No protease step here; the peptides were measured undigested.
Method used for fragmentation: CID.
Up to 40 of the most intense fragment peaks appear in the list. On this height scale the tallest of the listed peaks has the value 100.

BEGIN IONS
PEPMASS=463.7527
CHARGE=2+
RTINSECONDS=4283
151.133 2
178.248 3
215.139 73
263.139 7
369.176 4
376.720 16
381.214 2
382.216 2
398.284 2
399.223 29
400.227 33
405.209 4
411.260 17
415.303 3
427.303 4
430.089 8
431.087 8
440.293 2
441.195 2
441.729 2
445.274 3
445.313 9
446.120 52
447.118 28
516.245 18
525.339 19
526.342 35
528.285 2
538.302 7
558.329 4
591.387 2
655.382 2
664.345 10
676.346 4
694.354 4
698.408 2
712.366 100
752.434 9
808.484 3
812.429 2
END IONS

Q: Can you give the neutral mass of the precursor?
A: A neutral mass of 925.491 Da follows from (m/z − 1.00728) × 2.

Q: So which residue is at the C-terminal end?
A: Valine (V)

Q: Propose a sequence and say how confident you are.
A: {"SSPPFPVPV": "very strong, 99%"}

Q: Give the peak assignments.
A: 215.14 y2; 369.18 b4; 411.26 y4; 516.25 b5; 538.30 int. PPFPV; 558.33 y5; 655.38 y6; 694.35 b7-H2O; 712.37 b7; 752.43 y7

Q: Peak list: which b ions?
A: b4, b5 and b7.

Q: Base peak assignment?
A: The m/z 712.366 peak is b7, meaning the first 7 residues (SSPPFPV), charge 1+.